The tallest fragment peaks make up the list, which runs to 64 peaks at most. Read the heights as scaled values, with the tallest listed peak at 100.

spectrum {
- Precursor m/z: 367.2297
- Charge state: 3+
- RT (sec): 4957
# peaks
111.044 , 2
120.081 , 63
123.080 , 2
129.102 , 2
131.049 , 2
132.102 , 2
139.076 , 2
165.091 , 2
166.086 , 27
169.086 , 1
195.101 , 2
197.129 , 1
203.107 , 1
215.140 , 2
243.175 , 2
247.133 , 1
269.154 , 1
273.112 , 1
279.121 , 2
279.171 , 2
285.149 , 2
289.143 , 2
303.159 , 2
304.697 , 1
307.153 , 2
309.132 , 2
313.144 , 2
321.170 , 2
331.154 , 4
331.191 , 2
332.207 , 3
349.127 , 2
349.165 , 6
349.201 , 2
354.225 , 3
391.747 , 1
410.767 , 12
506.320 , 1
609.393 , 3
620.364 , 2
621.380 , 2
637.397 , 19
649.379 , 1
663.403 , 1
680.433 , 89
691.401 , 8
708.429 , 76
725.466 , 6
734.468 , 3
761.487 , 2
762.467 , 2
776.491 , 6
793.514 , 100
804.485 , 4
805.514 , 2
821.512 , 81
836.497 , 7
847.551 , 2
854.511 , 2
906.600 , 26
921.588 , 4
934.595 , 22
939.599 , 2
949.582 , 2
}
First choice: RPRLNAILF, 0.99
Molecular formula: C51H86N16O11 | Monoisotopic mass: 1098.6662 Da | Bond coverage: 3 of 8 | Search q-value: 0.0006 | Protein: Protein diaphanous homolog 1 (DIAPH1, O60610) | Protein positions: 934-942
Ion assignments: a7 at 793.514; a6 at 680.433; b7 at 821.512; b6 at 708.429; imm(F) at 120.081; y1 at 166.086; a8 at 906.600; b8 at 934.595; b6-NH3 at 691.401; b7-NH3 at 804.485; b5-NH3 at 620.364; y2 at 279.171; b4-NH3 at 506.320

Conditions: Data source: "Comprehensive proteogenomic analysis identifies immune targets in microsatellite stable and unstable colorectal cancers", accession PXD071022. Species: Homo sapiens. Sample details: material: primary tumor tissue (colon); clinical group: colorectal adenocarcinoma; extract: HLA class I peptides (W6/32 immunoprecipitation). Was there a digestion step? No, the peptides were measured without protease treatment. For these measurements the instrument was Orbitrap Ascend.